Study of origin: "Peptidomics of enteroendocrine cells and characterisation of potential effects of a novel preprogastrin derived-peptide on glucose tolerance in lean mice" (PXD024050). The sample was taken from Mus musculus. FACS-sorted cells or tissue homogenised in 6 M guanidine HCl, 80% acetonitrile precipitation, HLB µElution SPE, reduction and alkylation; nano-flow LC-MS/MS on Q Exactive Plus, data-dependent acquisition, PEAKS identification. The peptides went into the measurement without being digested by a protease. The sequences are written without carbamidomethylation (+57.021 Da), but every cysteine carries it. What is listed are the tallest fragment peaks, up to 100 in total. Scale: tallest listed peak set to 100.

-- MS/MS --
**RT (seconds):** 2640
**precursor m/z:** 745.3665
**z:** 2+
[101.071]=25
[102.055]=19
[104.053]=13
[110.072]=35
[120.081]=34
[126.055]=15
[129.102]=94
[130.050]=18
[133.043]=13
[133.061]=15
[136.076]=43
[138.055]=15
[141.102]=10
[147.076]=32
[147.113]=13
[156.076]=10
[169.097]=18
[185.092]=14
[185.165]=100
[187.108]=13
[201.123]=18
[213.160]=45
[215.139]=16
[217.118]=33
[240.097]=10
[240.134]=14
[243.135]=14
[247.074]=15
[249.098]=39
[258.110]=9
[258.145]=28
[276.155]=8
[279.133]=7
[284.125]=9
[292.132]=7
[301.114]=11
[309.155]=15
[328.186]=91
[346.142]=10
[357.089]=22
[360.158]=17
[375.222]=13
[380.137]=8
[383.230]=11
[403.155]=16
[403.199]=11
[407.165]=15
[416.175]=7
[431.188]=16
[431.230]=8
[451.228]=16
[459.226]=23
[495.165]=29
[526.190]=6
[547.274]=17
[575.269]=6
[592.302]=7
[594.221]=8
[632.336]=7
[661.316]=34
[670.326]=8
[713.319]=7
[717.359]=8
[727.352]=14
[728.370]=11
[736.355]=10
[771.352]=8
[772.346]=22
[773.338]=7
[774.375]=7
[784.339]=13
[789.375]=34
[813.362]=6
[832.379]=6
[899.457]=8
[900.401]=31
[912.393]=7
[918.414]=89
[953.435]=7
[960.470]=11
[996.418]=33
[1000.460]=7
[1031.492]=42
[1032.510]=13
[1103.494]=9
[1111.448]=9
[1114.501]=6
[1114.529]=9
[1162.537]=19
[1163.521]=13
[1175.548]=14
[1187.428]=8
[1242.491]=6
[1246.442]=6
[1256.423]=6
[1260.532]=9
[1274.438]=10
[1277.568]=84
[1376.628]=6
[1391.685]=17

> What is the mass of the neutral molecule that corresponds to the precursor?
Mass (neutral) 1488.718 Da, computed as (m/z − 1.00728) × 2.

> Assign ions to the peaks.
185.165 [a2], 129.102 [y1-H2O], 328.186 [b3], 918.414 [y8], 1277.568 [y11], 213.160 [b2], 1031.492 [y9], 661.316 [y6], 789.375 [y7], 900.401 [y8-H2O], 258.145 [y2-H2O], 101.071 [imm. Q], 459.226 [b4], 772.346 [y7-NH3], 1162.537 [y10], 102.055 [imm. E], 360.158 [int. DMI], 547.274 [y5], 147.113 [y1], 375.222 [y3], 104.053 [imm. M], 736.355 [p-H2O(2+)], 346.142 [int. VDM], 1260.532 [y11-NH3], 276.155 [y2], 771.352 [y7-H2O], 431.230 [a4], 1376.628 [y12]

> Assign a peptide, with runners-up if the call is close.
IVDMIEQNGDVEK
Match probability: 0.99
Runners-up: nothing close

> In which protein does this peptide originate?
Sulfotransferase 1C2 (Sult1c2, Q9D939), residues 58 to 70.

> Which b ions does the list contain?
b2, b3 and b4.

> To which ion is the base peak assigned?
m/z 185.165 is a2: the first 2 residues (IV), charge 1+, minus CO.

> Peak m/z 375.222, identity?
The signal at m/z 375.222 corresponds to y3, namely the last 3 residues (VEK), charge 1+.